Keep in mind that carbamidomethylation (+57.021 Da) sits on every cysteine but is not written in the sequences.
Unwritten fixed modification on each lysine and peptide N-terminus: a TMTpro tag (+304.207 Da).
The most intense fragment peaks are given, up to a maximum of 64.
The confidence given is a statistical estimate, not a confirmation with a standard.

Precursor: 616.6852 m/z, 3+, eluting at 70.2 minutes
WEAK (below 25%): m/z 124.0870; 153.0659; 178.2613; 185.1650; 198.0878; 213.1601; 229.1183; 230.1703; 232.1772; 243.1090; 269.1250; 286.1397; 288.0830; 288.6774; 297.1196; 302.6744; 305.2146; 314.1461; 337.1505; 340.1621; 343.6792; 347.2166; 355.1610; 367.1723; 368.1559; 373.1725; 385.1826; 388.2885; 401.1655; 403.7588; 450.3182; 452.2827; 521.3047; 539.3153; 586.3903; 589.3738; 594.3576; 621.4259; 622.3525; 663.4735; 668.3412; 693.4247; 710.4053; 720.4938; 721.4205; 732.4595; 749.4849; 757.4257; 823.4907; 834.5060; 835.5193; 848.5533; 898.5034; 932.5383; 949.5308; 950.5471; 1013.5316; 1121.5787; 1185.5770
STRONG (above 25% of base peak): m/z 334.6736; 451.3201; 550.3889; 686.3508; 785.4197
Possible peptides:
1) FSM[Oxidation]VIDN[Deamidated]GIVK, 99%
PTMs: oxidation on M3 and deamidation on N7
Calculated mass: 1847.0360 Da
Precursor mass error: -1.2 ppm
Intensity explained: 72%
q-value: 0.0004
From protein: Peroxiredoxin-5, mitochondrial (Prdx5, P99029)
Neutral mass: 1847.034 Da
Order taken from the database: none
Ions assigned:
185.1650 → internal-VI-CO
213.1601 → internal-VI
229.1183 → internal-ID
286.1397 → internal-N[Deamidated]GI
288.0830 → internal-DN[Deamidated]G
305.2146 → intact tag
401.1655 → internal-IDN[Deamidated]G
451.3201 → y(1)
452.2827 → b(1)
521.3047 → b(2)-H2O
539.3153 → b(2)
550.3889 → y(2)
622.3525 → b(3)-CH4SO
663.4735 → y(3)
668.3412 → b(3)-H2O
686.3508 → b(3)
720.4938 → y(4)
721.4205 → b(4)-CH4SO
757.4257 → a(4)
785.4197 → b(4)
834.5060 → b(5)-CH4SO
835.5193 → y(5)
898.5034 → b(5)
932.5383 → y(6)-H2O
949.5308 → b(6)-CH4SO
950.5471 → y(6)
1013.5316 → b(6)
1121.5787 → b(8)-CH4SO
1185.5770 → b(8)

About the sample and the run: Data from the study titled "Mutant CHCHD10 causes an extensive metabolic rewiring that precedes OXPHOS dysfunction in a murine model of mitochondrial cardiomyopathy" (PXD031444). Species sampled: Mus musculus. Conditions of this sample: material: heart. The proteins had been digested by trypsin. Instrument: Orbitrap Fusion Lumos, HCD.